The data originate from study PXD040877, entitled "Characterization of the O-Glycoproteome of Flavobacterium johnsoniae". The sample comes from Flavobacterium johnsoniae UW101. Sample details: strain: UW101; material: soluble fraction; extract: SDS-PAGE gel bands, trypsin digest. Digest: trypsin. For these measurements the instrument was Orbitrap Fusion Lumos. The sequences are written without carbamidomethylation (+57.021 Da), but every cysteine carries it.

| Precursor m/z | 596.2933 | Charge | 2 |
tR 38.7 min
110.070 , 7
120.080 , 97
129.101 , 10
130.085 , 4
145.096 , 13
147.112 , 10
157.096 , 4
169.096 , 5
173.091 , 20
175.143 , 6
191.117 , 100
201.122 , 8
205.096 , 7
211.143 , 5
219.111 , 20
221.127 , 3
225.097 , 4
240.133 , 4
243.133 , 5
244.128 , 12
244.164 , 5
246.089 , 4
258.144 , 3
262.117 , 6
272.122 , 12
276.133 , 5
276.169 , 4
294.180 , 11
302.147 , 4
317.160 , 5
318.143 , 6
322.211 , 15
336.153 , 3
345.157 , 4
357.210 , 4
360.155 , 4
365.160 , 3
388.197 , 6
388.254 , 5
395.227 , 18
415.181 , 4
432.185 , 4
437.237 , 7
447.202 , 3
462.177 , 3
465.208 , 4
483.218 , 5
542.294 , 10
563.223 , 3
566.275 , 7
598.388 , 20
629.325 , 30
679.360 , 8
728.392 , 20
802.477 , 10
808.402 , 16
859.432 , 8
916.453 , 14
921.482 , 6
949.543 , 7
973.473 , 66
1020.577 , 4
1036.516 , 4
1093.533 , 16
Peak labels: 120.080 (immonium F), 129.101 (y1-H2O), 130.085 (y1-NH3), 147.112 (y1), 191.117 (a2), 205.096 (FG internal), 219.111 (b2), 246.089 (GGM internal), 262.117 (FGG internal), 276.133 (b3), 276.169 (y2-H2O), 294.180 (y2), 318.143 (SFT-H2O internal), 336.153 (SFT internal), 345.157 (GGMV internal), 395.227 (y3), 483.218 (SFTF internal), 542.294 (y4), 629.325 (y5), 728.392 (y6), 859.432 (y7), 916.453 (y8), 973.473 (y9)
First choice: AFGGMVSFTFK
ID confidence: almost certain
Elemental formula: C57H82N12O14S
From protein: Cystathionine gamma-lyase (Fjoh_0710, A5FM18)
Location: 293-303
Precursor neutral mass: 1190.572 Da
Probably co-isolated: TAAFGFPLIQK (2+, m/z 596.84): 173.091 (b2), 244.128 (b3), 388.254 (y3), 598.388 (y5), 802.477 (y7), 949.543 (y8), 1020.577 (y9)